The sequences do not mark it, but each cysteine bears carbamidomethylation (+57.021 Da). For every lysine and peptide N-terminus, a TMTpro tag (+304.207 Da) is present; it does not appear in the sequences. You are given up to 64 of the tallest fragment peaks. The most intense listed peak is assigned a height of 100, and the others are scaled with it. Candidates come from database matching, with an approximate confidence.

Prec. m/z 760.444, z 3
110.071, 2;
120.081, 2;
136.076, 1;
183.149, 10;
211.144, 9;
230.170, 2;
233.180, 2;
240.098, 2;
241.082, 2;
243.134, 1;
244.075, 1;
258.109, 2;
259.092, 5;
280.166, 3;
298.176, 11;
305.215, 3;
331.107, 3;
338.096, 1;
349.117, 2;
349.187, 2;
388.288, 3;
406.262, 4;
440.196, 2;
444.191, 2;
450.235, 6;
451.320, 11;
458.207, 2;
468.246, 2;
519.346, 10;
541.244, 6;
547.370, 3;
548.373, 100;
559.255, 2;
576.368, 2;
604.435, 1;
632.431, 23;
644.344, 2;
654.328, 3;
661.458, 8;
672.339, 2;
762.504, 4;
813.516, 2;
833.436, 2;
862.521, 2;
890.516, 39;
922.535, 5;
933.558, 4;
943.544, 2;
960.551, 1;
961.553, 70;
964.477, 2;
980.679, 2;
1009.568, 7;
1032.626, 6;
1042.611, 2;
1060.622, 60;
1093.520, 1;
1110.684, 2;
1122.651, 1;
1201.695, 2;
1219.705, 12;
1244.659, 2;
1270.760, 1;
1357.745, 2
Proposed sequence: TLLEEAVPLSCTLPK
ID confidence: 0.99
Competing matches: none
Chemical formula: C90[13C]14H177N19[15N]4O30S
Monoisotopic mass: 2278.3104 Da
Matched intensity: 87%
Bond coverage: 13 of 14
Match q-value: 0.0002
From protein: Similar to CLIP-170-related protein (Predicted) (Clip3, A6J9W1)
Species: Rattus norvegicus
Measured neutral mass: 2278.310 Da
Order not fixed by the main ion series: none
Assigned peaks: int PL-CO = 183.149, int PL = 211.144, int EE-H2O = 241.082, int LE = 243.134, int EE = 259.092, int PLS-H2O = 280.166, int PLS = 298.176, cleaved tag = 305.215, int SCT-H2O = 331.107, int SCT = 349.117, b(1)+ = 406.262, y(1)+ = 451.320, int PLSC = 458.207, b(2)+ = 519.346, y(2)+ = 548.373, int PLSCT = 559.255, a(3)+ = 604.435, b(3)+ = 632.431, y(3)+ = 661.458, int PLSCTL = 672.339, y(4)+ = 762.504, a(5)+ = 862.521, b(5)+ = 890.516, y(5)+ = 922.535, a(6)+ = 933.558, b(6)-H2O+ = 943.544, b(6)+ = 961.553, y(6)+ = 1009.568, a(7)+ = 1032.626, b(7)-H2O+ = 1042.611, b(7)+ = 1060.622, y(7)+ = 1122.651, y(8)-H2O+ = 1201.695, y(8)+ = 1219.705, b(9)+ = 1270.760

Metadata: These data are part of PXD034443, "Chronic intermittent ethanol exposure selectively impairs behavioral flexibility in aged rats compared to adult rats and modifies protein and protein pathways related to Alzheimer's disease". The sample comes from Rattus norvegicus. Sample details: material: hippocampus; time: aged (70 weeks old at start); tmt mix: ethanol gavage and water gavage rats; fraction: 7. Digestion protease: trypsin. MS instrument: Q Exactive HF.